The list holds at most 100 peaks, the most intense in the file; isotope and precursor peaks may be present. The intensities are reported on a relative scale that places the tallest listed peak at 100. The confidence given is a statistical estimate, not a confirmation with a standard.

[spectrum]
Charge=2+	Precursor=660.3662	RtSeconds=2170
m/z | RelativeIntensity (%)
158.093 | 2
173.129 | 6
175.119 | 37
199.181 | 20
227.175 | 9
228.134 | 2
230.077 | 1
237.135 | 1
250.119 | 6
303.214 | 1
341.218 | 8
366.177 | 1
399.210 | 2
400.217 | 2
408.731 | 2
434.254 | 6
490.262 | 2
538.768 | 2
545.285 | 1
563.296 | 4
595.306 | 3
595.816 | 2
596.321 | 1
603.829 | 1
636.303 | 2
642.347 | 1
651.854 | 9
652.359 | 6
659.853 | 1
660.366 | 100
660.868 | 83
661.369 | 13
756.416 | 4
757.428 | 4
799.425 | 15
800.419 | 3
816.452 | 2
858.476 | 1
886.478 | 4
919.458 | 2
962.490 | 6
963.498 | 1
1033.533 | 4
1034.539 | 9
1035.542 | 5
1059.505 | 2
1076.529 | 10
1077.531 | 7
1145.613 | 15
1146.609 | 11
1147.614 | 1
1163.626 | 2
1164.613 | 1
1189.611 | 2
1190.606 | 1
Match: IINYPREMKR (0.99)
Modifications: none; Elemental formula: C58H98N18O15S; Explained intensity: 87%; Bonds covered: 8 of 9; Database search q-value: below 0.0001; From protein: Matrix metallopeptidase 26 (MMP26, A0A3Q2I1S9); Taxon: Equus caballus; Measured neutral mass: 1318.718 Da; Residues whose order the peaks leave open: P5-R6
Ions assigned:
* 175.119 = y1+
* 303.214 = y2+
* 434.254 = y3+
* 563.296 = y4+
* 816.452 = y6+
* 408.731 = y6++
* 490.262 = y7++
* 603.829 = y9++
* 227.175 = b2+
* 341.218 = b3+
* 757.428 = b6+
* 886.478 = b7+
* 1145.613 = b9+
* 158.093 = y1-NH3+
* 545.285 = y4-H2O+
* 799.425 = y6-NH3+
* 962.490 = y7-NH3+
* 1076.529 = y8-NH3+
* 538.768 = y8-NH3++
* 1189.611 = y9-NH3+
* 595.306 = y9-NH3++
* 199.181 = a2+
* 651.854 = precursor-NH3++
* 660.366 = precursor++
* 228.134 = int IN
* 652.359 = precursor-NH3++ 13C
* 660.868 = precursor++ 13C
* 661.369 = precursor++ 13C2
* 963.498 = y7-NH3+ 13C
* 1077.531 = y8-NH3+ 13C
* 1146.609 = b9+ 13C
* 1147.614 = b9+ 13C2
* 1190.606 = y9-NH3+ 13C

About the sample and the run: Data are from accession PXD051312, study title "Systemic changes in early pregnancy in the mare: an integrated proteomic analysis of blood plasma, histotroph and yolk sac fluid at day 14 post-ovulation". The biological source of the sample is Equus caballus. Digestion: trypsin. Tandem mass spectra were obtained by HCD.